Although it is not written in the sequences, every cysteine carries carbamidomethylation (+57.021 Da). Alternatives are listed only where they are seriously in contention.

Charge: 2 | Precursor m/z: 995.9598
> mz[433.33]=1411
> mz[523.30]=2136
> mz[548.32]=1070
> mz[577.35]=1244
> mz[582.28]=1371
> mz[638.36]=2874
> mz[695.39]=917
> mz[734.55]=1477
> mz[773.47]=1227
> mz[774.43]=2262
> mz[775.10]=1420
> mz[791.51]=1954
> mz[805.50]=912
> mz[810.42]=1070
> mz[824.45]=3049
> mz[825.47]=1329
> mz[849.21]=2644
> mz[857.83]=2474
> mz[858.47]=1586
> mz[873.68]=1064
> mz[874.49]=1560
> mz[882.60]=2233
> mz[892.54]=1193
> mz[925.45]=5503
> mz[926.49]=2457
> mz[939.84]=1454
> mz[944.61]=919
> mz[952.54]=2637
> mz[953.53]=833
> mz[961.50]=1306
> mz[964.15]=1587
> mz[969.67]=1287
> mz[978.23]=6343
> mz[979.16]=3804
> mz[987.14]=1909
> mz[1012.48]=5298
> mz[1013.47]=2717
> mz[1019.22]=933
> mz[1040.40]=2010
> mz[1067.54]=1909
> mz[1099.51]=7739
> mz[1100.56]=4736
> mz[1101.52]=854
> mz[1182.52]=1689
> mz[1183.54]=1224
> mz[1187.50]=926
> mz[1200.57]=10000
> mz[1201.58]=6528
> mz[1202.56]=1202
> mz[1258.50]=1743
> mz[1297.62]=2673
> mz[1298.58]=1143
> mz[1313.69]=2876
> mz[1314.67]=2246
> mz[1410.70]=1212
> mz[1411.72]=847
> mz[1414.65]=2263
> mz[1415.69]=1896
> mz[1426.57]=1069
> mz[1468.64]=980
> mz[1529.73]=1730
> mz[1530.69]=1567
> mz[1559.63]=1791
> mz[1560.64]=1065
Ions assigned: 523.30 [y(4)]; 577.35 [b(5)]; 638.36 [y(5)]; 773.47 [b(7)-H2O]; 774.43 [b(7)-NH3]; 791.51 [b(7)]; 824.45 [y(6)]; 825.47 [y(6) isotope]; 874.49 [b(8)-H2O]; 892.54 [b(8)]; 925.45 [y(7)]; 926.49 [y(7) isotope]; 961.50 [b(9)-H2O]; 987.14 [precursor-H2O^2+]; 1012.48 [y(8)]; 1013.47 [y(8) isotope]; 1099.51 [y(9)]; 1100.56 [y(9) isotope]; 1182.52 [y(10)-H2O]; 1200.57 [y(10)]; 1201.58 [y(10) isotope]; 1313.69 [y(11)]; 1314.67 [y(11) isotope]; 1414.65 [y(12)]; 1415.69 [y(12) isotope]; 1468.64 [b(13)]; 1529.73 [y(13)]; 1530.69 [y(13) isotope]
Peptide call: LYGQDTLTSSTWDNAYR
Est. probability: 99%
Elemental formula: C87H127N23O31 | Calculated mass: 1989.9068 Da | Intensity explained: 58% | Backbone bonds with an ion: 10 of 16 | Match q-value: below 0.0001 | Neutral mass: 1989.905 Da

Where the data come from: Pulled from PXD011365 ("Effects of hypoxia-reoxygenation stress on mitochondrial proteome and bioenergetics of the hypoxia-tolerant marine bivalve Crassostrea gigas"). This sample is of Magallana gigas origin. Sample conditions: material: gill mitochondria; extract: phosphoprotein-enriched mitochondrial proteins. Protein digestion was performed with trypsin. Fragment m/z values are accurate only to about 0.5.